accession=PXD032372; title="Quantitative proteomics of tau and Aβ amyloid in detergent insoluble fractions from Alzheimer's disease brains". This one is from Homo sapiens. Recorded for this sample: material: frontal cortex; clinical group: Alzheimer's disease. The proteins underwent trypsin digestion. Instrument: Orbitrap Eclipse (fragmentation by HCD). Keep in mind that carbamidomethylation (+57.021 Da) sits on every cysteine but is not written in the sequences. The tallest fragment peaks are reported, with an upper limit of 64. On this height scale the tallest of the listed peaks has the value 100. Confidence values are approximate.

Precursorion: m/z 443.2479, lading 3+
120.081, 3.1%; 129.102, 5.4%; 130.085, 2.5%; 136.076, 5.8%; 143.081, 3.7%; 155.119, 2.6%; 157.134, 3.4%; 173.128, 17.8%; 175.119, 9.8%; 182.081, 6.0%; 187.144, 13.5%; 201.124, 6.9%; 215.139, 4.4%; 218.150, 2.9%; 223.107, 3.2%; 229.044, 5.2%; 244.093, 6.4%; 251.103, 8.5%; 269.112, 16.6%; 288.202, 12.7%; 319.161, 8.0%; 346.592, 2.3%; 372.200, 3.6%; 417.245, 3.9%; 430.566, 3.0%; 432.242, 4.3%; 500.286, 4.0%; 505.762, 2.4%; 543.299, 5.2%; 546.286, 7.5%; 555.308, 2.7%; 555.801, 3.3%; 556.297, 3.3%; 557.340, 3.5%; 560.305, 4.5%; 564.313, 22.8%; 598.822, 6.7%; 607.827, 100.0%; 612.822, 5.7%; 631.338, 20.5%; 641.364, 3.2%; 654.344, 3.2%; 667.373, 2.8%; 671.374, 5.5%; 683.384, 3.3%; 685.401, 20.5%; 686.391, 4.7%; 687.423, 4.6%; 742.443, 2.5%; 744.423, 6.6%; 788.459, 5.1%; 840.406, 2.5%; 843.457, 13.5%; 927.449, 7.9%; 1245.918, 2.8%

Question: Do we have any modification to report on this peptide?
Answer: No reportable modification.

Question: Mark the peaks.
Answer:
  175.119 y1+ +R
  288.202 y2+ +L
  417.245 y3+ +E
  546.286 y4+ +E
  843.457 y7+ +PTV
  500.286 y8++ +R
  564.313 y9++ +Q
  607.827 y10++ +S
  201.124 b2+ +LS
  683.384 b6+
  555.308 y9-H2O++
  555.801 y9-NH3++
  598.822 y10-H2O++
  173.128 a2+
  372.200 internal SQR

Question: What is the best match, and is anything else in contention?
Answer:
1. LSQRPTVEELR (almost certain, 99%)